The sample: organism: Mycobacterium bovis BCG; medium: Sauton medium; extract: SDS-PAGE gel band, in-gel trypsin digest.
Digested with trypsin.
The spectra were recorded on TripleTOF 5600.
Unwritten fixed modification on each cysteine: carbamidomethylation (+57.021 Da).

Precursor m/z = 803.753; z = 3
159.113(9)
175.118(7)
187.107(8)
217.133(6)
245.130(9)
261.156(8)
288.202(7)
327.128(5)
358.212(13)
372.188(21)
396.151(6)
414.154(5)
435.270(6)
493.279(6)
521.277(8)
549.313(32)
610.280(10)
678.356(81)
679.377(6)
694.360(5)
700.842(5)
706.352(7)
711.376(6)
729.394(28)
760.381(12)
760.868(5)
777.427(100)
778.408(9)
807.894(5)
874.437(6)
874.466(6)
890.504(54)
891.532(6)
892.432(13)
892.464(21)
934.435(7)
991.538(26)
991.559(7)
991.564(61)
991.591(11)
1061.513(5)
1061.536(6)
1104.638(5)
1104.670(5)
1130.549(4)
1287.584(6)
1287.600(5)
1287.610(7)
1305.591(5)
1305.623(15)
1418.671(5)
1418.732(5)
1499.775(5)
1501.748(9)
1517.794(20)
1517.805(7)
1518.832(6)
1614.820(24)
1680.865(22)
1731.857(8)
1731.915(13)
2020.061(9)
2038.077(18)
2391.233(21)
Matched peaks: 159.113: a2+, 175.118: y1+, 187.107: b2+, 217.133: internal PF-CO, 245.130: internal PF, 288.202: y2+, 327.128: internal PDN, 358.212: internal PFL, 372.188: b4+, 435.270: y3+, 521.277: internal PFLY, 549.313: y4+, 678.356: y5+, 711.376: b7-H2O+, 729.394: b7+, 777.427: y6+, 874.437: b8-H2O+, 890.504: y7+, 892.464: b8+, 991.559: y8+, 1104.638: y9+, 1287.600: b12-H2O+, 1305.623: b12+, 1418.671: b13+, 1499.775: y13-H2O+, 1501.748: b14-H2O+, 1517.794: y13+, 1614.820: b15-H2O+, 1680.865: y14+, 1731.915: b16+, 2020.061: y17-H2O+, 2038.077: y17+
Best candidate: SVGQPFLYPDNSLTLVENFLR [almost certain, 99%]
PTMs: none
Molecular formula: C111H169N27O33
Calculated mass: 2408.2376 Da
Bond coverage: 13 of 20
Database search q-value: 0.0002
Stretches of unproven order: S1-V2, G3-Q4, P5-L7, P9-S12